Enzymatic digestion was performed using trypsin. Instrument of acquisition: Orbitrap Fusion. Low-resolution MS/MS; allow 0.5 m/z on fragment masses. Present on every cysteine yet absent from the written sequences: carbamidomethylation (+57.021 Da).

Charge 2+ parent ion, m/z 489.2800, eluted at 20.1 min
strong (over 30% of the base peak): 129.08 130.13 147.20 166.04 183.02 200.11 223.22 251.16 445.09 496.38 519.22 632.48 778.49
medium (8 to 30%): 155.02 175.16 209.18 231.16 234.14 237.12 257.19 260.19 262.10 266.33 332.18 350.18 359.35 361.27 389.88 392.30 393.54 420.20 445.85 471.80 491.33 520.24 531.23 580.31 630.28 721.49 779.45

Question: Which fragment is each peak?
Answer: y1 +K 147.20 | y2 +I 260.19 | y3 +V 359.35 | y4 +H 496.38 | y6 +PQ 721.49 | y6(2+) 361.27 | y7 +G 778.49 | y7(2+) 389.88 | b2 +AQ 200.11 | b3 +G 257.19 | y1-H2O 129.08 | y7 iso1 779.45

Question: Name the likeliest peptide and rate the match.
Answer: AQGPQHVIK
Chance of being right: 0.99

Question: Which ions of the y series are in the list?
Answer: y1, y2, y3, y4, y6 and y7.

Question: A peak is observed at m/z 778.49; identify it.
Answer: Ion y7 is the peak at m/z 778.49: the last 7 residues (GPQHVIK), charge 1+.

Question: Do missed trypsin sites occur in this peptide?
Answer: No missed sites.